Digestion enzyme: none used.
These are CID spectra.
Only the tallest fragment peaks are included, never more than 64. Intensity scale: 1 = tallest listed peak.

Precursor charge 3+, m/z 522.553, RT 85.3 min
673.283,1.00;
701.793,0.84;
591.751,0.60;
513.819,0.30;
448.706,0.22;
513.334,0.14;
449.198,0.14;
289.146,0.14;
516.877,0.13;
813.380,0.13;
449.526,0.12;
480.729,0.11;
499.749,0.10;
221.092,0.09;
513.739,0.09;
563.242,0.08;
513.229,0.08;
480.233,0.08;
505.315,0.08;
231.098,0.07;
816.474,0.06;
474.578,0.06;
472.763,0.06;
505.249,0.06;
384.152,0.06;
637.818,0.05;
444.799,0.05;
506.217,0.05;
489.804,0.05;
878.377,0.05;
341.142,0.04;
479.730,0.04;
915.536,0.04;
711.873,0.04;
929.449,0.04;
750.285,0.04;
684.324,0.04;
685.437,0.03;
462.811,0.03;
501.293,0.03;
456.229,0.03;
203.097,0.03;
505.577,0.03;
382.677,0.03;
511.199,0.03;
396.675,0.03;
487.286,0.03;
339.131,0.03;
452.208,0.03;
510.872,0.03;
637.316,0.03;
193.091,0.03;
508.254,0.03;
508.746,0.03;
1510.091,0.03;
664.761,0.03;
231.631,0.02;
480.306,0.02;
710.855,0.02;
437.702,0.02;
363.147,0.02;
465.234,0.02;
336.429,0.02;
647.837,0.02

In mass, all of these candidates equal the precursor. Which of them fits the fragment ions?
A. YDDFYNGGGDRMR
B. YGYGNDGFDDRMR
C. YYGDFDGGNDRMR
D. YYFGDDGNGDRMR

Option: B; peptide: YGYGNDGFDDRMR.

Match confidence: 0.99
Assigned peaks: [(231.631, "y3 2+"), (289.146, "y4 2+"), (448.706, "y7 2+"), (506.217, "y8 2+"), (563.242, "y9 2+"), (591.751, "y10 2+"), (673.283, "y11 2+"), (701.793, "y12 2+"), (221.092, "b2"), (384.152, "b3"), (516.877, "prec-NH3 3+")]